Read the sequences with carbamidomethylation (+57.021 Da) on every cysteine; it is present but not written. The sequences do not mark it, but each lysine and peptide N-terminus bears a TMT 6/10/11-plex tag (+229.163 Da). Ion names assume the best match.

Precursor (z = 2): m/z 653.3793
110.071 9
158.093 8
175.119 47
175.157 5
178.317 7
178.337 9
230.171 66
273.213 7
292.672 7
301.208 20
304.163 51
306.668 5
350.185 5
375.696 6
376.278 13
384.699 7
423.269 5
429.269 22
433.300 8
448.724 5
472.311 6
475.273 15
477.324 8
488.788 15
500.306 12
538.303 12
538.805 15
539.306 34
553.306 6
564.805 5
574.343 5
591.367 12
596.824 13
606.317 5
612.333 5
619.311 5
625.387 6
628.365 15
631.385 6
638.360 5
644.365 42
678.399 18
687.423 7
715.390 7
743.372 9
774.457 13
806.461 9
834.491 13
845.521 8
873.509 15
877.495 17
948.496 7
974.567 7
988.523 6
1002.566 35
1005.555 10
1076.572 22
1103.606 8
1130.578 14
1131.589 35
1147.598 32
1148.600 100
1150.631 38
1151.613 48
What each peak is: 230.171 whole tag; 429.269 b2; 301.208 b1; 678.399 y5; 877.495 y7; 628.365 b4; 376.278 y1; 500.306 b3; 591.367 y4; 1005.555 y8; 806.461 y6; 433.300 y2; 273.213 a1; 715.390 b5; 472.311 a3; 988.523 y8-NH3; 574.343 y4-NH3
Peptide: AQAQSGTGK
Assignment confidence: confident
Not ruled out: nothing close
Precursor mass error: -1.0 ppm | Explained intensity: 24% | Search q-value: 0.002 | Specificity: one end was not made by the enzyme | Order not fixed by the main ion series: G6-T7

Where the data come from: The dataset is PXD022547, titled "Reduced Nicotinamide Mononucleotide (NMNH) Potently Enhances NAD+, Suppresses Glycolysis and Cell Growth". The specimen is from Homo sapiens. Sample conditions: material: cultured cells. The digestion used trypsin. Instrument used: Orbitrap Fusion Lumos. Fragmentation used: HCD.